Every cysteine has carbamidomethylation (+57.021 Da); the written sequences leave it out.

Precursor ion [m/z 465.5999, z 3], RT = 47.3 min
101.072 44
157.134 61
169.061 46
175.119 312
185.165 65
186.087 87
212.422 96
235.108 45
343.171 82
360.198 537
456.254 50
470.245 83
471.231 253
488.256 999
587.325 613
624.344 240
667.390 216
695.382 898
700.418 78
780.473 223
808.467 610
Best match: ADRLPAALVQGQR
P(correct): 0.99
Modified residues: none | Formula: C59H103N21O18 | Precursor mass error: -0.8 ppm | Share of listed intensity explained: 94% | Backbone bonds with an ion: 8 of 12 | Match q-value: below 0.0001
Peak identities: 101.072 is Q immonium, 169.061 is b2-H2O, 175.119 is y1, 186.087 is int(QG), 343.171 is b3, 360.198 is y3, 456.254 is b4, 470.245 is y4-H2O, 471.231 is y4-NH3, 488.256 is y4, 587.325 is y5, 624.344 is b6, 667.390 is a7, 695.382 is b7, 780.473 is a8, 808.467 is b8

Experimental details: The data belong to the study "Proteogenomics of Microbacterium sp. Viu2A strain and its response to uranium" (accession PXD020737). In terms of species, the sample is from Microbacterium sp. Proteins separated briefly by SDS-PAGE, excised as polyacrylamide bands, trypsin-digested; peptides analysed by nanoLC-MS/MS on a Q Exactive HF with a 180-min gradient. Peptides were produced with trypsin as the protease. The spectra were recorded on Q Exactive HF.